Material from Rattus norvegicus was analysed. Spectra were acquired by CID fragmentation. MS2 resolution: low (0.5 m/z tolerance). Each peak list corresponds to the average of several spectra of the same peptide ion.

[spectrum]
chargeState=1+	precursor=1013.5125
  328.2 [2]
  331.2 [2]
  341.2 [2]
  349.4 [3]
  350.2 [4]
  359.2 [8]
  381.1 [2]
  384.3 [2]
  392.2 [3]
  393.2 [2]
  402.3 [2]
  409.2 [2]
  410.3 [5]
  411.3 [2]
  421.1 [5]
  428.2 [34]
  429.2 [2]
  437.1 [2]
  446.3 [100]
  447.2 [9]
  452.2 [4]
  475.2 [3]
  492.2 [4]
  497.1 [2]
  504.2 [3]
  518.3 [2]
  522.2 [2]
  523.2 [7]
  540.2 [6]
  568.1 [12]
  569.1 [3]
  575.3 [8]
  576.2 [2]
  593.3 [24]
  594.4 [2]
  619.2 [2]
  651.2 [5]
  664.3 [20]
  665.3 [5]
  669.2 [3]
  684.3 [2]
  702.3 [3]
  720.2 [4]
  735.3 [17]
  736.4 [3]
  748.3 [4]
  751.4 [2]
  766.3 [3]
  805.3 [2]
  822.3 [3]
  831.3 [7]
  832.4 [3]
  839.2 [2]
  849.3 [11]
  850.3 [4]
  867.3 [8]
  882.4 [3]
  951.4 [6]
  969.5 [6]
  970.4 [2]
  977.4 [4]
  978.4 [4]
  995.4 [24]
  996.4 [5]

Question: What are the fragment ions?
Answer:
- 446.3: y4
- 593.3: y5
- 664.3: y6
- 735.3: y7
- 568.1: b5
- 867.3: b8
- 428.2: y4-H2O
- 575.3: y5-H2O
- 748.3: b7-H2O
- 849.3: b8-H2O
- 995.4: precursor-H2O
- 429.2: y4-H2O isotope
- 447.2: y4 isotope
- 569.1: b5 isotope
- 594.4: y5 isotope
- 665.3: y6 isotope
- 736.4: y7 isotope
- 850.3: b8-H2O isotope

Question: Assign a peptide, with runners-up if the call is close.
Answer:
  MFAAFPTTK (99%)

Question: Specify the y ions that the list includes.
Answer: y4, y5, y6 and y7.